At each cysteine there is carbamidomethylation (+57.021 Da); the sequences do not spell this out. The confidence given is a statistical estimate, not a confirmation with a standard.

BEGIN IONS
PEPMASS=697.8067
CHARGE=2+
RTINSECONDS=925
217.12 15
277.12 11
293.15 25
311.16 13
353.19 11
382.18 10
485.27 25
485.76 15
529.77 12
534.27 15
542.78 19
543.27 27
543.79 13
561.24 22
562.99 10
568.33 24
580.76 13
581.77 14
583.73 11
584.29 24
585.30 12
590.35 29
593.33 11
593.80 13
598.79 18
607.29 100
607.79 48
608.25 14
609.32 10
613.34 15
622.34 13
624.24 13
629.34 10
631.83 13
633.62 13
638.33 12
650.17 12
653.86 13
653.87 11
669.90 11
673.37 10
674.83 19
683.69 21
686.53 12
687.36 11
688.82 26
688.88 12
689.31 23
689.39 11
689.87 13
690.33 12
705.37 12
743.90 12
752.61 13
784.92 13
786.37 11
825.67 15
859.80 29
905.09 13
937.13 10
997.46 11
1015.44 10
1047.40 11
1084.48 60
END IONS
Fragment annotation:
- 311.16: y2 +EY
- 561.24: y4 +YS
- 590.35: b5
- 705.37: b6 +D
- 997.46: b8 +EY
- 1084.48: b9 +S
- 607.29: b10^2 +E
- 293.15: y2-H2O
- 688.82: precursor-H2O^2
What it could be:
  GKKFEDEYSEY	almost certain, 99%
Modifications: none
Elemental formula: C63H87N13O23
Theoretical neutral mass: 1393.6038 Da
Share of listed intensity explained: 27%
Bonds covered: 6 of 10
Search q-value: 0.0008
Species: Homo sapiens
Order not fixed by the main ion series: G1-E5

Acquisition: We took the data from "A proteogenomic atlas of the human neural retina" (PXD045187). The sample under study is from Homo sapiens. Sample details: material: neural retina; clinical group: healthy (no visual impairment). Cleavage enzyme: chymotrypsin. Instrument | timsTOF Pro 2. Low-resolution MS/MS; allow 0.5 m/z on fragment masses.